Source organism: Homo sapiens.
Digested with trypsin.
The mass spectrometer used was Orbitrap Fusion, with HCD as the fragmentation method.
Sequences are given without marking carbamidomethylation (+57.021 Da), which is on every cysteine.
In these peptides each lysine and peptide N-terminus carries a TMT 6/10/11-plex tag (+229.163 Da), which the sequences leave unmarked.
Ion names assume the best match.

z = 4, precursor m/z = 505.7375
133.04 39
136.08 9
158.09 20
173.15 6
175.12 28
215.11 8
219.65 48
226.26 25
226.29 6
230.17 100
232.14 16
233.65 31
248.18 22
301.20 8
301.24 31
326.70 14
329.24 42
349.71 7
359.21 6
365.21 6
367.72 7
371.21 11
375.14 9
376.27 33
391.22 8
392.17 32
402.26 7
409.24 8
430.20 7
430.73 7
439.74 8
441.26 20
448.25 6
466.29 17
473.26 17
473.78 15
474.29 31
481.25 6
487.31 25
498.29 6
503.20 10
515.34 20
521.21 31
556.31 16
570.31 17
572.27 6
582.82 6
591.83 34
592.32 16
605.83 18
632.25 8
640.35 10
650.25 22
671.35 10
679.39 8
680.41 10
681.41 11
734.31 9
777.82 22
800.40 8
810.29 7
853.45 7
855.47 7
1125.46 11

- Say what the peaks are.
  175.12: y1; 232.14: y2; 392.17: y3; 521.21: y4; 650.25: y5; 810.29: y6; 1125.46: y9; 734.31: y12²⁺; 777.82: y13²⁺; 329.24: b1; 466.29: b2; 233.65: b2²⁺; 448.25: b6²⁺; 570.31: b8²⁺; 605.83: b9²⁺; 158.09: y1-NH3; 215.11: y2-NH3; 375.14: y3-NH3; 503.20: y4-H2O; 632.25: y5-H2O; 439.74: b6-NH3²⁺; 301.24: a1; 430.20: internal SGER; 133.04: imm(C(cam)); 230.17: intact tag

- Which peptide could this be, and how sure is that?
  {"VHSGERPFACEECGR": "99%"}

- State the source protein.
  DNA-binding protein REPIN1 (REPIN1, Q9BWE0), residues 424 to 438.